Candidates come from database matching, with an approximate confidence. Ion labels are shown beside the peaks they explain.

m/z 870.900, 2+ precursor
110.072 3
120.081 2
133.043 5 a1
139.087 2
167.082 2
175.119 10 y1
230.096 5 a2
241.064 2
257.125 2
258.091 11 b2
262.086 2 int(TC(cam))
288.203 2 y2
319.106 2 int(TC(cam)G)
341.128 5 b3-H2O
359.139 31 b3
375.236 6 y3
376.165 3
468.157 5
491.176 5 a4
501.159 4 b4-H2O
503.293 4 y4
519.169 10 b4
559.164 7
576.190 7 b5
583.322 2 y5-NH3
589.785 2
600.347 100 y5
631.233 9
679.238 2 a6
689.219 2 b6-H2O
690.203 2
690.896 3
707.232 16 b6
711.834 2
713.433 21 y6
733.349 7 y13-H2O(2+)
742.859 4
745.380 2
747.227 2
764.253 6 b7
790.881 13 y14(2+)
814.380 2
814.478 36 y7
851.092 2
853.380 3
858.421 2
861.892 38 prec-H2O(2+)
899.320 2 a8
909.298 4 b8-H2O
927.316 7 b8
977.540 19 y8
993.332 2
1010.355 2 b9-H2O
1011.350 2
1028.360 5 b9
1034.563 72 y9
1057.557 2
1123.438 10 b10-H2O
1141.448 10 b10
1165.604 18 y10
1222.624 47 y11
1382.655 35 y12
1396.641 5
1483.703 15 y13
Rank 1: C(cam)PTC(cam)GMGYTLPQSLR
Posterior probability: 0.99
Other possibilities: -
Mods: carbamidomethylation on C1 and carbamidomethylation on C4
Molecular formula: C72H117N21O23S3
Explained intensity: 89%
Bonds covered: 14 of 14
From protein: Zinc finger protein 408 (ZNF408, Q9H9D4)
Protein positions: 609-623
Precursor neutral mass: 1739.785 Da
Order taken from the database: none

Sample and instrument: Sampled organism(s): Homo sapiens. The sample: strain: U2OS; material: cells; method: Q Exactive HF; fraction: F5. Protein cleavage by trypsin. Spectra were acquired by HCD fragmentation.